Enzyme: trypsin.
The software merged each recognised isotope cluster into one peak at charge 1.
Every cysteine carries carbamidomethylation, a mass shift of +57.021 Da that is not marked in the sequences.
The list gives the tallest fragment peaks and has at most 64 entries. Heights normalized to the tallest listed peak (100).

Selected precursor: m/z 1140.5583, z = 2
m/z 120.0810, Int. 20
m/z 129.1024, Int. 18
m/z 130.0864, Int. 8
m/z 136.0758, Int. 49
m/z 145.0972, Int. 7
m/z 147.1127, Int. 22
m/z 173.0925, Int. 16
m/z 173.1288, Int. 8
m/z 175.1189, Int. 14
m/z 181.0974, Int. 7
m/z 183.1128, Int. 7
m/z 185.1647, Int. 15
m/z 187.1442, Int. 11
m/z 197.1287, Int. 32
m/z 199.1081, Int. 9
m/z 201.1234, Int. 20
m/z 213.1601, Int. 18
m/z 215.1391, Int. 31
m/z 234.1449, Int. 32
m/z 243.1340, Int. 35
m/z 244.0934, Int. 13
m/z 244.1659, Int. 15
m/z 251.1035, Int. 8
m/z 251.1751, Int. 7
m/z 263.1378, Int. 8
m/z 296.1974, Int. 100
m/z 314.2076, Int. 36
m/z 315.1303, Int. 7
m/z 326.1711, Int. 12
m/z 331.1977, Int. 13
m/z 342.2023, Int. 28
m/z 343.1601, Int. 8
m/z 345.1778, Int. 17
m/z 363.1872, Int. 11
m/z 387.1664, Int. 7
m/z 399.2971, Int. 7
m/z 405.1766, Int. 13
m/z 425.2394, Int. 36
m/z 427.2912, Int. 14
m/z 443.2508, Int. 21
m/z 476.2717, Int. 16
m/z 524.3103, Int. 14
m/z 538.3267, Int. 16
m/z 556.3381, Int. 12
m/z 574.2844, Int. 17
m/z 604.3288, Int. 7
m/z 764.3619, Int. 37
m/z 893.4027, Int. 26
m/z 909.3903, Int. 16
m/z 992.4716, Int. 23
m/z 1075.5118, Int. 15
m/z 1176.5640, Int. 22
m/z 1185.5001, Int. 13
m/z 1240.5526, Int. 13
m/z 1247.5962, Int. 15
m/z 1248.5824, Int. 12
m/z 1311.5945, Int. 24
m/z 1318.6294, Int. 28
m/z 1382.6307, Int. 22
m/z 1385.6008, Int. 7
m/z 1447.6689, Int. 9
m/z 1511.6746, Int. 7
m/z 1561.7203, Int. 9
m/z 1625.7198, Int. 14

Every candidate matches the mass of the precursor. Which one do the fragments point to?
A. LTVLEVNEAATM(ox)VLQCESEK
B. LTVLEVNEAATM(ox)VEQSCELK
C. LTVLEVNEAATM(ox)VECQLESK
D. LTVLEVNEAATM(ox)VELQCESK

LTVLEVNEAATM(ox)VECQLESK, option C. Ion matches (b and y): 13 for A, 13 for B, 17 for C and 15 for D.

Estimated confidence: very strong
Peak annotations: 147.1127: y1 | 234.1449: y2 | 363.1872: y3 | 476.2717: y4 | 604.3288: y5 | 764.3619: y6 | 893.4027: y7 | 992.4716: y8 | 1240.5526: y10 | 1311.5945: y11 | 1382.6307: y12 | 1511.6746: y13 | 1625.7198: y14 | 215.1391: b2 | 314.2076: b3 | 427.2912: b4 | 556.3381: b5 | 129.1024: y1-18 | 130.0864: y1-17 | 345.1778: y3-18 | 1176.5640: y10-64 | 1247.5962: y11-64 | 1318.6294: y12-64 | 1447.6689: y13-64 | 1561.7203: y14-64 | 1075.5118: y19-17^2+ | 197.1287: b2-18 | 296.1974: b3-18 | 538.3267: b5-18 | 187.1442: a2 | 399.2971: a4 | 145.0972: int AT-28 | 173.0925: int AT | 173.1288: int TV-28 | 183.1128: int TV-18 | 185.1647: int VL-28 | 201.1234: int TV | 213.1601: int VL | 243.1340: int LE | 244.0934: int NE | 315.1303: int NEA | 342.2023: int VLE | 343.1601: int EVN | 443.2508: int TVLE